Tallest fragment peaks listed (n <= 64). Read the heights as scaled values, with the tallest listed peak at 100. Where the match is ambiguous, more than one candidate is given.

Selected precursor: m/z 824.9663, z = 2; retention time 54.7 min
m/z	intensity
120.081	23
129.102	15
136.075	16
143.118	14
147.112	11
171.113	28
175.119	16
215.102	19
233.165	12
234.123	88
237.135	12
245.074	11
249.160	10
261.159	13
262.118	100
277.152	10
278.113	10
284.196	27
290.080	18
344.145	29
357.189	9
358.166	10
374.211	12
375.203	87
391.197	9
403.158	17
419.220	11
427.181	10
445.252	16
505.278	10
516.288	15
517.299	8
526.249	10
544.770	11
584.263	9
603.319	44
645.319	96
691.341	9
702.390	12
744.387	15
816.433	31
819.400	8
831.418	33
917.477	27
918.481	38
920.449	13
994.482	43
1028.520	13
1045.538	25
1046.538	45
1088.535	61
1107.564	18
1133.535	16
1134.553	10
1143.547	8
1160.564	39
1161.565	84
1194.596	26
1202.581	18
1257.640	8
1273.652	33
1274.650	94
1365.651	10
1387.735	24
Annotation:
147.112,y1 +K
261.159,b2 +LF
129.102,y1-H2O
233.165,a2
120.081,imm. F
Proposed peptides:
  LFSNLKDNLKDTLK | weak
Measured neutral mass: 1647.918 Da
Looks chimeric with: NFILDQTNVSAAAQR [z=2] - y1 175.119, b2 262.118, b3 375.203, y4 445.252, y5 516.288, y6 603.319, y7 702.390, y8 816.433, y9 917.477, b9 1045.538, y11 1160.564, y12 1273.652

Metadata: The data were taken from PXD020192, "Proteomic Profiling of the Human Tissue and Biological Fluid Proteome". Organism(s): Homo sapiens. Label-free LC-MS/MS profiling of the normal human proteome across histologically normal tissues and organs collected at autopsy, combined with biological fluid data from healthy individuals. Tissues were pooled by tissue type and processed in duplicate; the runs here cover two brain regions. Experimental condition: material: frontal cortex; clinical group: normal. The digestion used trypsin. Instrument and fragmentation method: Q Exactive HF, HCD.